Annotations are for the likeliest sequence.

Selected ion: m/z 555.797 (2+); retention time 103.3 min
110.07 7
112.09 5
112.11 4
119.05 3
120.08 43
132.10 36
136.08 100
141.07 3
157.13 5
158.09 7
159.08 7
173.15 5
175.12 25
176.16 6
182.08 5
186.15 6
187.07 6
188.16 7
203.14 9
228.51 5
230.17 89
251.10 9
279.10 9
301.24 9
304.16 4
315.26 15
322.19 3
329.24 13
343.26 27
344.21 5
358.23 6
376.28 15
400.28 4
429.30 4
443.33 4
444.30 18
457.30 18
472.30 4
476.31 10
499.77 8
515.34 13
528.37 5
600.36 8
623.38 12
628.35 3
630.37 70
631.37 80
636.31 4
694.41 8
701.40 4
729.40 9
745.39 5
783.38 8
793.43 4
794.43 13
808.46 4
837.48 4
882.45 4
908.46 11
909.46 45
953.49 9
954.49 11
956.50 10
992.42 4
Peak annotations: {"132.10": "y1 +L", "203.14": "y2 +A", "343.26": "b1 +[+229.1629]-L", "444.30": "b2 +T", "515.34": "b3 +A", "630.37": "b4 +D", "793.43": "b5 +Y", "908.46": "b6 +D", "315.26": "a1", "136.08": "imm(Y)", "230.17": "intact tag"}
Top candidate: [+229.1629]-LTADYDAL 0.99
Molecular formula: C47[13C]4H80N9[15N]O17; Backbone bonds with an ion: 7 of 7; Protein: Large ribosomal subunit protein uL23 (RPL25, P04456); Specificity: one end was not made by the enzyme

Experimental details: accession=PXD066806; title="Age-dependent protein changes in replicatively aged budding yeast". Biological source: Saccharomyces cerevisiae. The sample: strain: BY4743 (diploid); material: isolated nuclei. Digestion protease: trypsin. Run on Q Exactive.